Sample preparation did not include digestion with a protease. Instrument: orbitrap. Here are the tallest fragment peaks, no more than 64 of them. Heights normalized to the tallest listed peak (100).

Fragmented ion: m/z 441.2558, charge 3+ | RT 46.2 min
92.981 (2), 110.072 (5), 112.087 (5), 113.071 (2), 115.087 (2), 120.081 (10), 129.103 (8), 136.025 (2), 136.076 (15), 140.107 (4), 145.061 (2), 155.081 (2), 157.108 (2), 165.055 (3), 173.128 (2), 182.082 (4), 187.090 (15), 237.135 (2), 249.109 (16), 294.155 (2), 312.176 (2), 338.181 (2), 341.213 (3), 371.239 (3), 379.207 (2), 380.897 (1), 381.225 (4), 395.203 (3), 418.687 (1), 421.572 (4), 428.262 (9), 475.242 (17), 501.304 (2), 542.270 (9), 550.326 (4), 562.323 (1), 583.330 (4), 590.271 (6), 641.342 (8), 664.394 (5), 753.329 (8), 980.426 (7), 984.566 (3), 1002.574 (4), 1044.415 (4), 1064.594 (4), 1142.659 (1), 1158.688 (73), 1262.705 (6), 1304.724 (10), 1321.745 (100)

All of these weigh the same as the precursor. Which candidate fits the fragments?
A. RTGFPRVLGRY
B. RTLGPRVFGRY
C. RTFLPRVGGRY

RTLGPRVFGRY, listed as B. Matched b and y ions stand at 6 for A, 11 for B and 6 for C.

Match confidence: 99%
Identified fragments:
y(1) 182.082
y(2) 338.181
y(3) 395.203
y(4) 542.270
y(5) 641.342
y(9) 1064.594
y(10)^2 583.330
b(3) 371.239
b(4) 428.262
b(6)^2 341.213
b(9) 984.566
b(6)-NH3 664.394
b(10)-NH3^2 562.323
p 1321.745
R-NH3 immonium 112.087
F immonium 120.081
Y immonium 136.076